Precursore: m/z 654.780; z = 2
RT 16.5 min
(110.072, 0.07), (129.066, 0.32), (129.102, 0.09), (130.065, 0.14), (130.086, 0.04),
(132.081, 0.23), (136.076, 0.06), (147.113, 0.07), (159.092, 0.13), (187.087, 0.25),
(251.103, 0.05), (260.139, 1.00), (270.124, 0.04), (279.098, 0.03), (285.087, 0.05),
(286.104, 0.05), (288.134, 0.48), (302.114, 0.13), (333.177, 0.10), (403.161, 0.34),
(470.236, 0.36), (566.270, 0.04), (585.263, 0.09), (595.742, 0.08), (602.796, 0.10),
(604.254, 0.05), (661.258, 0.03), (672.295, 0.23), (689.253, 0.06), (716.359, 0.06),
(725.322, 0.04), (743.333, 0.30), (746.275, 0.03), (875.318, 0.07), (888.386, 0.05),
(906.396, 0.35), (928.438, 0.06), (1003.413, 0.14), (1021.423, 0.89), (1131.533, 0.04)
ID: TWDYASDHGEK [0.99]
Modifications: none | Chemical formula: C57H77N15O21 | Bond coverage: 9 of 10 | Protein match: Ceruloplasmin (CP, P00450) | Observed mass: 1307.545 Da | Order not shown by the fragments: G9-E10
Fragment matches:
(110.072, 0.07) imm(H), (129.066, 0.32) none, (129.102, 0.09) y(1)-H2O, (130.065, 0.14) none, (130.086, 0.04) y(1)-NH3,
(132.081, 0.23) none, (136.076, 0.06) imm(Y), (147.113, 0.07) y(1), (159.092, 0.13) imm(W), (187.087, 0.25) none,
(251.103, 0.05) internal DY-CO, (260.139, 1.00) a(2), (270.124, 0.04) b(2)-H2O, (279.098, 0.03) internal DY, (285.087, 0.05) none,
(286.104, 0.05) none, (288.134, 0.48) b(2), (302.114, 0.13) internal WD, (333.177, 0.10) y(3), (403.161, 0.34) b(3),
(470.236, 0.36) y(4), (566.270, 0.04) none, (585.263, 0.09) y(5), (595.742, 0.08) y(10)-NH3(2+), (602.796, 0.10) none,
(604.254, 0.05) y(10)(2+), (661.258, 0.03) none, (672.295, 0.23) y(6), (689.253, 0.06) none, (716.359, 0.06) none,
(725.322, 0.04) y(7)-H2O, (743.333, 0.30) y(7), (746.275, 0.03) none, (875.318, 0.07) none, (888.386, 0.05) y(8)-H2O,
(906.396, 0.35) y(8), (928.438, 0.06) none, (1003.413, 0.14) y(9)-H2O, (1021.423, 0.89) y(9), (1131.533, 0.04) none

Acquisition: The sample comes from Homo sapiens. Experimental condition: material: blood plasma. MS2 fragmentation method: HCD.